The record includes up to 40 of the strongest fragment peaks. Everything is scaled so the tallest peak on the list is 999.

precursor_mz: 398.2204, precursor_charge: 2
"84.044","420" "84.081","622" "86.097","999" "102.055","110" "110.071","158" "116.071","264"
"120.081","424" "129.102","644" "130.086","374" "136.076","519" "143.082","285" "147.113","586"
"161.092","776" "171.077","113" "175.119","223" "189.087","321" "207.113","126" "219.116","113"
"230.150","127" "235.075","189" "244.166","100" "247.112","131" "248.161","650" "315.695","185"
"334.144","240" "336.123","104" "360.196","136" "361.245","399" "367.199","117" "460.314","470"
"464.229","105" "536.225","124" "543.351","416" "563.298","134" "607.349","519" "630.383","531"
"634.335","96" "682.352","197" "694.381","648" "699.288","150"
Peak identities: 147.113 is y1, 248.161 is y2, 361.245 is y3, 460.314 is y4, 607.349 is y5, 694.381 is y6, 189.087 is b2, 336.123 is b3, 129.102 is y1-18, 130.086 is y1-17, 230.150 is y2-18, 543.351 is y5-64, 630.383 is y6-64, 171.077 is b2-18, 161.092 is a2, 219.116 is int. M[Oxidation]V-28, 235.075 is int. SM[Oxidation], 247.112 is int. M[Oxidation]V, 334.144 is int. SM[Oxidation]V, 360.196 is int. M[Oxidation]VL, 84.081 is Imm-K-17, 86.097 is Imm-L/I
Suggested sequence: TSM[Oxidation]VLTK [highly likely, 90%]
Modifications: oxidation on M3; Calculated monoisotopic mass: 794.4208 Da; Matched intensity: 71%; Backbone bonds with an ion: 6 of 6; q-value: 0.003; Cleavage: one end was not made by the enzyme

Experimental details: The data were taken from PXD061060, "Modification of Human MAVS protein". The sample was obtained from Homo sapiens. Conditions of this sample: strain: HEK293; material: immunoprecipitated MAVS protein gel band; genotype: MAVS overexpression (plasmid transfection); time: 24 h after transfection; extract: MAVS immunoprecipitation, in-gel trypsin digest. The proteins had been digested by trypsin. Spectra were recorded on Orbitrap Exploris 480 using HCD fragmentation.